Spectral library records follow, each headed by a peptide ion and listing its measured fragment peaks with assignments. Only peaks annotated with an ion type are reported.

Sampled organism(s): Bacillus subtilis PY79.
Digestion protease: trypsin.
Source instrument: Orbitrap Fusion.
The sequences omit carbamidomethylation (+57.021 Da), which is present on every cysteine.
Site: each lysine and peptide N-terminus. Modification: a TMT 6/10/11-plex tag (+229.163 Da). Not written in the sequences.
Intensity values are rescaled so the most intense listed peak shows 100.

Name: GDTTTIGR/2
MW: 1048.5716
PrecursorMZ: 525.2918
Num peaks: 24
112.09 1 R-NH3 immonium
158.09 4 y1-NH3
175.12 11 y1
215.11 3 y2-NH3
230.17 12 whole tag
232.14 2 y2
328.20 1 y3-NH3
345.22 1 y3
402.22 7 b2
446.27 1 y4
516.29 2 precursor-H2O^2+
547.32 2 y5
576.32 1 a4
586.30 3 b4-H2O
604.32 5 b4
648.37 14 y6
677.37 4 a5
687.35 7 b5-H2O
705.36 16 b5
763.39 1 y7
790.45 2 a6
800.44 1 b6-H2O
818.45 3 b6
1049.58 100 precursor
Probability correct: 99%

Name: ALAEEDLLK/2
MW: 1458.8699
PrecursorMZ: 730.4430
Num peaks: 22
230.17 100 whole tag
273.21 23 a1
301.21 48 b1
376.28 74 y1
386.30 12 a2
414.29 31 b2
457.33 5 a3
485.33 19 b3
489.36 20 y2
586.38 5 a4
602.45 30 y3
614.37 18 b4
715.42 4 a5
717.47 9 y4
725.41 4 b5-H2O
743.42 11 b5
846.52 8 y5
858.44 59 b6
971.53 17 b7
975.56 4 y6
1046.59 6 y7
1084.61 4 b8
Probability correct: 99%

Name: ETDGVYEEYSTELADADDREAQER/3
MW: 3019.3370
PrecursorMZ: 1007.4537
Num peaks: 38
102.05 9 E immonium
112.09 4 R-NH3 immonium
136.08 59 Y immonium
158.09 6 y1-NH3
175.12 43 y1
187.07 3 int AD
230.17 32 whole tag
231.10 5 int TE
241.08 4 int EE-H2O
259.09 6 int EE
265.12 8 int YE-CO
274.10 4 int TDG
293.11 19 int YE
304.16 5 y2
331.22 20 a1
359.21 30 b1
422.16 9 int YEE
432.22 5 y3
432.27 8 a2
460.26 12 b2
503.26 22 y4
575.29 100 b3
632.31 48 b4
694.83 3 y12^2+
703.39 17 a5
731.38 68 b5
771.38 15 y6-NH3
788.40 59 y6
866.45 7 a6
886.41 14 y7-NH3
894.44 28 b6
903.43 68 y7
1023.49 25 b7
1072.47 11 y9-NH3
1089.50 47 y9
1152.53 24 b8
1187.50 5 y10-NH3
1258.53 12 y11-NH3
Probability correct: 98%

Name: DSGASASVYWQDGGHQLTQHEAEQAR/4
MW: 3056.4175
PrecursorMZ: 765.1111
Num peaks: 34
110.07 38 H immonium
136.08 47 Y immonium
159.09 47 W immonium
175.12 23 y1
195.09 11 int GH
230.17 23 whole tag
374.22 12 y3
489.25 10 b3
560.29 34 b4
574.30 34 y5
629.31 30 b5-H2O
647.32 42 b5
700.35 18 b6-H2O
703.34 29 y6
718.36 41 b6
777.40 14 a7
787.38 96 b7-H2O
805.39 100 b7
840.40 48 y7
876.46 15 a8
886.45 24 b8-H2O
904.46 42 b8
968.46 20 y8
1067.52 31 b9
1069.50 56 y9
1077.50 38 y18^2+
1182.59 48 y10
1293.62 13 y11-NH3
1310.64 33 y11
1447.71 16 y12
1561.74 20 y14
1676.78 19 y15
1786.81 22 y16-H2O
1972.89 10 y17-H2O
Probability correct: 99%

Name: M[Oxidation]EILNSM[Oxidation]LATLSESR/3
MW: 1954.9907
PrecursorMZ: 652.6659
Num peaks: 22
158.09 10 y1-NH3
175.12 37 y1
201.12 13 int LS
230.17 53 whole tag
245.13 13 y2-NH3
262.15 39 y2
442.25 26 b2-CH4SO
478.23 40 y4
506.25 51 b2
555.34 34 b3-CH4SO
591.31 30 y5
591.34 27 a3
619.33 97 b3
668.42 32 b4-CH4SO
692.36 94 y6
732.42 69 b4
745.39 25 y7-H2O
763.40 100 y7
858.47 12 y8-H2O
876.48 46 y8
916.47 46 b6-NH3
959.52 12 y9-CH4SO
Probability correct: 90%